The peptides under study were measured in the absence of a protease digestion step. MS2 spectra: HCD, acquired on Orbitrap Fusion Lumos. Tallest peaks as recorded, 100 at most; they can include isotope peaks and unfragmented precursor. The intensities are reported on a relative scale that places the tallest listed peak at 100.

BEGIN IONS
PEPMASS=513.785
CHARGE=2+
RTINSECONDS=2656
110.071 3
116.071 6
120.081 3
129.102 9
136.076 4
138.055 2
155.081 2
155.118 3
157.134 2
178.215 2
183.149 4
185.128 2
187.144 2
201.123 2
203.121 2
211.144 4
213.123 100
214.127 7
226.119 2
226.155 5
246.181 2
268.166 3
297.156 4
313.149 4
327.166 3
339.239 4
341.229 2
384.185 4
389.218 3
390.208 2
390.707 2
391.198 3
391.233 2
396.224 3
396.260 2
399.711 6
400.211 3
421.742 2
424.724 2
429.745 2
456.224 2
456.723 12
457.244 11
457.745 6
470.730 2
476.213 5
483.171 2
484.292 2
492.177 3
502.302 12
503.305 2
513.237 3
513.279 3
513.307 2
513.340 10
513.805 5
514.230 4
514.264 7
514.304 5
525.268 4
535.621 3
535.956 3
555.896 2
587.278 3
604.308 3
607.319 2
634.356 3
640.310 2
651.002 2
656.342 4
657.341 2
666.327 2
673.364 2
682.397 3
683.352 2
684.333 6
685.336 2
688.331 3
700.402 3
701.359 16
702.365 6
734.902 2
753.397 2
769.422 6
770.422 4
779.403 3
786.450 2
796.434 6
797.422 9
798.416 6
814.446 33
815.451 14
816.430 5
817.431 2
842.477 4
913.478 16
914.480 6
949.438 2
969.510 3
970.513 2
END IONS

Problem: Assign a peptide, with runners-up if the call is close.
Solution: IPKYPTNPP, probability 99%

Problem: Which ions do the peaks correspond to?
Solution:
m/z 116.071: y1
m/z 213.123: y2
m/z 327.166: y3
m/z 525.268: y5
m/z 688.331: y6
m/z 816.430: y7
m/z 913.478: y8
m/z 457.244: y8^2
m/z 211.144: b2
m/z 339.239: b3
m/z 502.302: b4
m/z 700.402: b6
m/z 814.446: b7
m/z 399.711: y7-H2O^2
m/z 484.292: b4-H2O
m/z 682.397: b6-H2O
m/z 796.434: b7-H2O
m/z 797.422: b7-NH3
m/z 183.149: a2
m/z 786.450: a7
m/z 226.155: int(PK)
m/z 313.149: int(PTN)
m/z 389.218: int(PKY)
m/z 476.213: int(YPTN)
m/z 701.359: int(PKYPTN)
m/z 136.076: Imm-Y
m/z 214.127: y2 13C
m/z 400.211: y7-H2O^2 13C
m/z 457.745: y8^2 13C
m/z 503.305: b4 13C
m/z 702.365: int(PKYPTN) 13C
m/z 815.451: b7 13C
m/z 817.431: y7 13C
m/z 914.480: y8 13C

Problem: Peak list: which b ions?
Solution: b2, b3, b4, b6 and b7.

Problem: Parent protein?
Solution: Nuclear protein MDM1 (MDM1, Q8TC05), residues 618 to 626.

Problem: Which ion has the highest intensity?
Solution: Peak m/z 213.123 -> y2: the last 2 residues (PP), charge 1+.

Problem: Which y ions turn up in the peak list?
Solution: y1, y2, y3, y5, y6, y7 and y8.